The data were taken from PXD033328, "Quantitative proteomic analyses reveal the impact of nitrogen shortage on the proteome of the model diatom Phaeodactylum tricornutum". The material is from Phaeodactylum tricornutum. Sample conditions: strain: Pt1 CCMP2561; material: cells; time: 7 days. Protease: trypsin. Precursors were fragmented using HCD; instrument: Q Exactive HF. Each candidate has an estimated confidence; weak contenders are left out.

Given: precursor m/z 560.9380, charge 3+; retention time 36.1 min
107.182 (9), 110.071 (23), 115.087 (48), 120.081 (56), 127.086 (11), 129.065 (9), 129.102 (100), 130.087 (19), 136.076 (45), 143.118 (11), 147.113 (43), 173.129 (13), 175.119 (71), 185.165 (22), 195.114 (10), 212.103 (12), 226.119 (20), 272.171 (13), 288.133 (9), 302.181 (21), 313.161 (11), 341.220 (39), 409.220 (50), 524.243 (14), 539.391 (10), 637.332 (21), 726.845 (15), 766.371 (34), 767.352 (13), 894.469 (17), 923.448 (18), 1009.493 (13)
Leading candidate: GGPQGGAFDKEIDYAR
Estimated confidence: 0.99
PTMs: none
Theoretical neutral mass: 1679.7903 Da
Precursor mass error: +1.1 ppm
Backbone bonds with an ion: 8 of 15
Protein match: peptidylprolyl isomerase (PTTT1_LOCUS14884, A0A8J9S3Z4)
Taxon: Phaeodactylum tricornutum
Measured neutral mass: 1679.792 Da
Order not shown by the fragments: G1-P3, Q4-F8, Y14-A15
Peak identities:
175.119	y1
409.220	y3
524.243	y4
637.332	y5
766.371	y6
894.469	y7
1009.493	y8
212.103	b3
726.845	y13-17^2
129.065	internal-GA
226.119	internal-PQ
120.081	imm. F
136.076	imm. Y